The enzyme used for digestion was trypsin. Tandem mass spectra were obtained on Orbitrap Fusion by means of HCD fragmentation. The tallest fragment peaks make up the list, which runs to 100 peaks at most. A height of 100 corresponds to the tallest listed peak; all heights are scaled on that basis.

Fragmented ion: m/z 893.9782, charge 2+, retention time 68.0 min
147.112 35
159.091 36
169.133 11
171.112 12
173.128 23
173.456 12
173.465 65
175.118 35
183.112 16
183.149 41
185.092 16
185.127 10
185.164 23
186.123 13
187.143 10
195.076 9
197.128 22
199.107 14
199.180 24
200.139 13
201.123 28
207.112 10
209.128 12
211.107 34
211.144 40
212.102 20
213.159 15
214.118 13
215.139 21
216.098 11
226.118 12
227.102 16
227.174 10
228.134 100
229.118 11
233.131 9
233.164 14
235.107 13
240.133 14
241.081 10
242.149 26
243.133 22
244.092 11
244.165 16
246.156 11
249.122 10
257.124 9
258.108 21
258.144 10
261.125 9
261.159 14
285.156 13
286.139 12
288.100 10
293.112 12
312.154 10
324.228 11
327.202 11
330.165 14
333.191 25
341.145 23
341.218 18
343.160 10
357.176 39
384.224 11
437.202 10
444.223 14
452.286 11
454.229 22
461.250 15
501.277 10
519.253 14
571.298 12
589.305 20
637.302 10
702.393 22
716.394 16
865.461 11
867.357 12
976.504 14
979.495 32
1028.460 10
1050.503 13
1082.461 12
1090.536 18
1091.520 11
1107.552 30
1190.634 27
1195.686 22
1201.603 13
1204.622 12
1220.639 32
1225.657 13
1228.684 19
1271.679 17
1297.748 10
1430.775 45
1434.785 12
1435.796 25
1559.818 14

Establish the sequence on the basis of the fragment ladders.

The precursor ion (m/z 893.9782, charge 2+) has a neutral mass of 1785.942 Da.

y ladder, starting at 19.018 for water plus a proton, read from the C-terminus:
y1 147.112: +128.094 = K
y2 333.191: +186.079 = W
y3 461.250: +128.059 = Q
y4 589.305: +128.055 = Q
y5 702.393: +113.088 = L/I
y6 865.461: +163.068 = Y
y7 979.495: +114.034 = N
y8 1107.552: +128.057 = Q
y9 1220.639: +113.087 = L/I
y11 1430.775: +210.136 = a gap that could be L/I + P
y12 1559.818: +129.043 = E
MH+ minus the last y ion: 227.13 = a gap that could be A + R, or L/I + N, or Q + V

The b-ion series, read from the N-terminus, with a start of 1.007 (one proton):
b2 228.134: +227.127 = a gap that could be A + R, or L/I + N, or Q + V
b3 357.176: +129.042 = E
b4 454.229: +97.053 = P

Across the two ladders, b 454.229 to the complement of y 1220.639: 113.09 = L/I

Result: (227.127 Da)EPLLQNYLQQWK, incomplete where a mass is shown. Read L as L or I.

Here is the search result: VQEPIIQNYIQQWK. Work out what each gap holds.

227.127: VQ, 227.127 by calculation
The peptide's calculated mass is 1785.941 Da.

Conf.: firm
Peak assignments: y1+ at 147.112, y2+ at 333.191, y3+ at 461.250, y4+ at 589.305, y5+ at 702.393, y6+ at 865.461, y7+ at 979.495, y8+ at 1107.552, y9+ at 1220.639, y11+ at 1430.775, y12+ at 1559.818, b2+ at 228.134, b3+ at 357.176, b4+ at 454.229, y3-NH3+ at 444.223, y4-H2O+ at 571.298, y8-NH3+ at 1090.536, b2-NH3+ at 211.107, b4-NH3+ at 437.202, a2+ at 200.139, internal PII at 324.228, internal PIIQ at 452.286, internal IQNY at 519.253, immonium W at 159.091